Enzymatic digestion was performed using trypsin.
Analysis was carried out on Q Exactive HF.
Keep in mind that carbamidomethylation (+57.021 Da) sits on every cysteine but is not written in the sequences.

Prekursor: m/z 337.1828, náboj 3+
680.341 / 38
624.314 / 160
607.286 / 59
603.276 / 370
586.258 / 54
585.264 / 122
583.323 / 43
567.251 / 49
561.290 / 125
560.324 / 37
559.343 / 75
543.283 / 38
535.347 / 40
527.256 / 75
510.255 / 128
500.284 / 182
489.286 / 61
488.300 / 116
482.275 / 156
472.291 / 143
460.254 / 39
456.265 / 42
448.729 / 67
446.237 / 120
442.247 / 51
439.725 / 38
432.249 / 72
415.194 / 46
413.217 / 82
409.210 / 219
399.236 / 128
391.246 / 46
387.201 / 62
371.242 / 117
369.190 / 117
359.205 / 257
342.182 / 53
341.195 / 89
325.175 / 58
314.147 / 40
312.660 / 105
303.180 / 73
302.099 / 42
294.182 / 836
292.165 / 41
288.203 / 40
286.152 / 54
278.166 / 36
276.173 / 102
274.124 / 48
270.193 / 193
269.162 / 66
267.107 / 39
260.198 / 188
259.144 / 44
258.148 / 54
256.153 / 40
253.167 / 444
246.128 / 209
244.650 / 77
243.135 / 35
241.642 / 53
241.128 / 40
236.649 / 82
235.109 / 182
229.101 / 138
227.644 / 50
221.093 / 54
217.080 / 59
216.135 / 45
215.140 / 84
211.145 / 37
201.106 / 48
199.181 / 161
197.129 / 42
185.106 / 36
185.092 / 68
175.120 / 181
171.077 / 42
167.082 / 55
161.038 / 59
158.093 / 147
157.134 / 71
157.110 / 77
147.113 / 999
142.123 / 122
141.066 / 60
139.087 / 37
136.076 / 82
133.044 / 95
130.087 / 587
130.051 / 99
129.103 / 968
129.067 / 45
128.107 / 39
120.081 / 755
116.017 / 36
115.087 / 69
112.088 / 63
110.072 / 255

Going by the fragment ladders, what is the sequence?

The precursor, m/z 337.1828 with charge state 3+, has neutral mass 1008.527 Da.

y-ion series, C-terminus onward, starting at 19.018 (water plus a proton):
y1 147.113: +128.095 = K
y2 294.182: +147.069 = F
y3 409.210: +115.028 = D
y4 510.255: +101.045 = T
Last y -> MH+ (whole peptide): 499.28 = an unresolved gap

b series, read from the N-terminus, beginning at a proton (1.007):
b2 270.193: +269.186 = a gap consistent with L/I + R
b3 399.236: +129.043 = E
b4 500.284: +101.048 = T

The steps fix {269.186}ETTDFK, where a mass stands for residues that they leave open.

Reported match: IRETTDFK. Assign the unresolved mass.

The gap of 269.186 is IR, calculated 269.185.
The whole peptide comes to 1008.524 Da, against 1008.527 measured.

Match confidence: secure, 99%
Peak identities: y1 at 147.113, y2 at 294.182, y3 at 409.210, y4 at 510.255, y7++ at 448.729, b2 at 270.193, b3 at 399.236, b4 at 500.284, y1-H2O at 129.103, y1-NH3 at 130.087, y2-H2O at 276.173, y7-H2O++ at 439.725, b2-NH3 at 253.167, b4-H2O at 482.275, b4-H2O++ at 241.642, b5-H2O at 583.323, b5-H2O++ at 292.165, a3 at 371.242, a4 at 472.291, internal RET-H2O at 369.190, internal RET at 387.201, imm. R-NH3 at 112.088, imm. F at 120.081